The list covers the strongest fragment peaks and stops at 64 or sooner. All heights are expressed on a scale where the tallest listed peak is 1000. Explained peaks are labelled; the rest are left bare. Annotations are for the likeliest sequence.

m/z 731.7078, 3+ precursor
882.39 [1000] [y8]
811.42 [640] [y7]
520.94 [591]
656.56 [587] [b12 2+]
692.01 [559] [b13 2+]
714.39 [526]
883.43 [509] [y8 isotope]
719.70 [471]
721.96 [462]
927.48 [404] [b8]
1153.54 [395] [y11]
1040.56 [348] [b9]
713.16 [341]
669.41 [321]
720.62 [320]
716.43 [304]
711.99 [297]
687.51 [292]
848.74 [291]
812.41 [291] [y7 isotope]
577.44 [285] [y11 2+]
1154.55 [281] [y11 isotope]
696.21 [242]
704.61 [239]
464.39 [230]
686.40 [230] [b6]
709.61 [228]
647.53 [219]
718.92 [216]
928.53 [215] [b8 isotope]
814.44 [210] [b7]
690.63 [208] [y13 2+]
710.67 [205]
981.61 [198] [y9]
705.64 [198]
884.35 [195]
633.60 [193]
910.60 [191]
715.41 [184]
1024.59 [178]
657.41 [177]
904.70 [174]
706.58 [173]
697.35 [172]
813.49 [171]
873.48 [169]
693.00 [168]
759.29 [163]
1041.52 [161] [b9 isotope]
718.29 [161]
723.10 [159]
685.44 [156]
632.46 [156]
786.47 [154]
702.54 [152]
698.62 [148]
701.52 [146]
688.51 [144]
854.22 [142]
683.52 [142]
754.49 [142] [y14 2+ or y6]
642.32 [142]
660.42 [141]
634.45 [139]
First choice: NQLTTQQLIN(deam)GVAGTDFMLK
Estimated confidence: 0.85
Competing matches: something else (confidence 0.15)
Chemical formula: C95H157N25O32S
Calculated monoisotopic mass: 2192.1147 Da
Explained intensity: 39%
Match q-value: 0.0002
Measured neutral mass: 2192.102 Da

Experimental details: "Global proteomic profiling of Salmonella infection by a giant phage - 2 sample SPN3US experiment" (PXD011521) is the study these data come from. Proteins were cut into peptides with trypsin. Spectrometer: LTQ Orbitrap Velos. Fragment m/z values are accurate only to about 0.5.